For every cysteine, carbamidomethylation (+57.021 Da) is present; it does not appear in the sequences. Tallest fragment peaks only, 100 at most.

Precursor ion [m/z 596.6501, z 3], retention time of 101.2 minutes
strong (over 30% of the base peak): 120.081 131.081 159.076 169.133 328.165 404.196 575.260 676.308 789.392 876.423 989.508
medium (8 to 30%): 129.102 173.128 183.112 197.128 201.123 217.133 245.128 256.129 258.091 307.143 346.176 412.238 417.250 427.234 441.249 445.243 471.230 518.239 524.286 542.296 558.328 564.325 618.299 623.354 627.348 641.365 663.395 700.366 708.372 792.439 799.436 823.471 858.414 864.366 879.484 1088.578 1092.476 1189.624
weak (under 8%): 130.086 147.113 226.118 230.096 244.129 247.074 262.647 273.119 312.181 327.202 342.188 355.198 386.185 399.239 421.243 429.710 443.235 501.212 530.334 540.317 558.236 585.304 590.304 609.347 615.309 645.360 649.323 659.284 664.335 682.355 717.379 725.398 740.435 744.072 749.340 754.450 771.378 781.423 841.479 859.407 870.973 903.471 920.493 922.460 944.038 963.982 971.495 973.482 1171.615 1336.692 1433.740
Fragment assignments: y1 +K = 147.113, y2 +C = 307.143, y3 +P = 404.196, y4 +N = 518.239, y5 +G = 575.260, y6 +T = 676.308, y7 +L = 789.392, y8 +S = 876.423, y9 +L = 989.508, y10 +V = 1088.578, y11 +T = 1189.624, y12 +F = 1336.692, y13 +P = 1433.740, y13++ = 717.379, b2 +SA = 159.076, b3 +P = 256.129, b4 +V = 355.198, b7 +PFT = 700.366, b8 +V = 799.436, y1-H2O = 129.102, y1-NH3 = 130.086, y3-H2O = 386.185, y4-NH3 = 501.212, y5-NH3 = 558.236, y6-NH3 = 659.284, y7-H2O = 771.378, y8-H2O = 858.414, y8-H2O++ = 429.710, y9-H2O = 971.495, y11-H2O = 1171.615, y13-H2O++ = 708.372, b7-H2O = 682.355, b8-H2O = 781.423, a2 = 131.081, a4 = 327.202, internal PV-CO = 169.133, internal TV-CO = 173.128, internal TV-H2O = 183.112, internal PV = 197.128, internal TV = 201.123, internal PF-CO = 217.133, internal PC-CO = 230.096, internal PF = 245.128, internal PC = 258.091, internal TGN = 273.119, internal PFT-H2O = 328.165, internal PFT = 346.176, internal PVPF = 441.249, internal VPFT = 445.243, internal PVPFT = 542.296, internal PFTVL = 558.328, internal PVPFTV = 641.365, internal PFTVLS = 645.360, imm F = 120.081
Ranking:
1. SAPVPFTVLSLTGNPCK (0.99)
Modified residues: only the fixed ones | Calculated monoisotopic mass: 1786.9288 Da | Intensity explained: 75% | Backbone bonds with an ion: 15 of 16 | Measured neutral mass: 1786.928 Da | Peptide ends: one end was not made by the enzyme

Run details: Enzyme: trypsin. The spectra come from Orbitrap Exploris 480, and fragmentation was by HCD.